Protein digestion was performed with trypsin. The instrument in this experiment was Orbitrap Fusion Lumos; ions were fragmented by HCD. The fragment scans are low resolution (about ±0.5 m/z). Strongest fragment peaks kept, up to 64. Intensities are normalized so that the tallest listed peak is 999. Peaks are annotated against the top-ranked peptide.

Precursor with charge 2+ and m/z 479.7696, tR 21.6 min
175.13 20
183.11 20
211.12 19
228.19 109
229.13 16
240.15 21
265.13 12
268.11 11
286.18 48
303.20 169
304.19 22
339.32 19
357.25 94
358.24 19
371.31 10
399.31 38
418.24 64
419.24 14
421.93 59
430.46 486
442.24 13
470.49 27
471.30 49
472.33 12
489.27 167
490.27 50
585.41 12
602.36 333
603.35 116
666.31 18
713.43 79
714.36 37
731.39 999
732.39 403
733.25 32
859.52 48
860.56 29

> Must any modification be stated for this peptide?
None.

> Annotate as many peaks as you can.
175.13 y1, 228.19 b2, 286.18 y3-NH3, 303.20 y3, 357.25 b3, 358.24 b3 13C, 418.24 y4, 419.24 y4 13C, 430.46 y8(2+), 470.49 b4, 489.27 y5, 490.27 y5 13C, 602.36 y6, 603.35 y6 13C, 731.39 y7, 732.39 y7 13C, 859.52 y8, 860.56 y8 13C

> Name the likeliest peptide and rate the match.
VKELADGAR (high)

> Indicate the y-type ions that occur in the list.
y1, y3, y4, y5, y6, y7 and y8.

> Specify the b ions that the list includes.
b2, b3 and b4.

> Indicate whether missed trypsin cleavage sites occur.
Missed cleavages: 1; C-terminal to K2.